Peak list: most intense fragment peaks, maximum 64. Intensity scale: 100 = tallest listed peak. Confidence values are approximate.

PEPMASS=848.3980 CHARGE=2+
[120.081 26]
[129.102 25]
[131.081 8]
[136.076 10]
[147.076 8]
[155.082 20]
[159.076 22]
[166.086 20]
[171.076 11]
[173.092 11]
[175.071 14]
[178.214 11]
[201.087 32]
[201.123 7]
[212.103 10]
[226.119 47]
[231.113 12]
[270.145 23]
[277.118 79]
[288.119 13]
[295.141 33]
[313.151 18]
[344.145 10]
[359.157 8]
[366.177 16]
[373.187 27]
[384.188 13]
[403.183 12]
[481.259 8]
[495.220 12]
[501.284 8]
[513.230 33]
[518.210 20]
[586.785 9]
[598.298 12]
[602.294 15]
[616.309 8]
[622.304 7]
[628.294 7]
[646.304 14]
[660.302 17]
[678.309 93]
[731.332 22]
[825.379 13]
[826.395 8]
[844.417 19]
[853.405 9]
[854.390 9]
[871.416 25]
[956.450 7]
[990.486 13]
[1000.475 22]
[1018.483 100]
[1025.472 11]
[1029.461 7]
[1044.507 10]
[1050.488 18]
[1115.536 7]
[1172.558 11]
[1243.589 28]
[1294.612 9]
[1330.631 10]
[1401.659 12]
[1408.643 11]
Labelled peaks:
ion	m/z
y1 +F	166.09
y7	678.31
y8 +F	825.38
y10 +PQ	1050.49
y13 +DDK	1408.64
b2 +SS	175.07
b4 +LD	403.18
b5 +D	518.21
b6 +K	646.30
b8 +PQ	871.42
b9 +F	1018.48
b10 +P	1115.54
b11 +G	1172.56
b11 2+	586.79
b12 +A	1243.59
b12 2+	622.30
b13 +S	1330.63
b14 +A	1401.66
y2-H2O	277.12
y7-H2O	660.30
b3-H2O	270.15
b6-H2O	628.29
b8-H2O	853.41
b8-NH3	854.39
b9-H2O	1000.48
a2	147.08
a9	990.49
internal AS-CO	131.08
internal PG	155.08
internal AS	159.08
internal AE-CO	173.09
internal AE	201.09
internal SL	201.12
internal PQ	226.12
internal SAE	288.12
internal PGAS	313.15
internal LDD	344.15
internal DDK	359.16
internal PQF	373.19
internal PGASA	384.19
internal KPQF	501.28
internal PGASAE	513.23
internal PQFPGA	598.30
imm F	120.08
Leading candidate: SSLDDKPQFPGASAEF
Estimated confidence: firm
Could also be: none close
Modified residues: none
Calculated monoisotopic mass: 1694.7788 Da
Precursor mass error: +1.6 ppm
Bonds covered: 13 of 15
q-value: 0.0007
Protein match: 2-oxoisovalerate dehydrogenase subunit alpha, mitochondrial (BCKDHA, P12694)
Position in protein: 46-61
Measured neutral mass: 1694.781 Da

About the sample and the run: Species: Homo sapiens. There was no protease digestion in this experiment. Data were collected with HCD fragmentation on Orbitrap Fusion Lumos.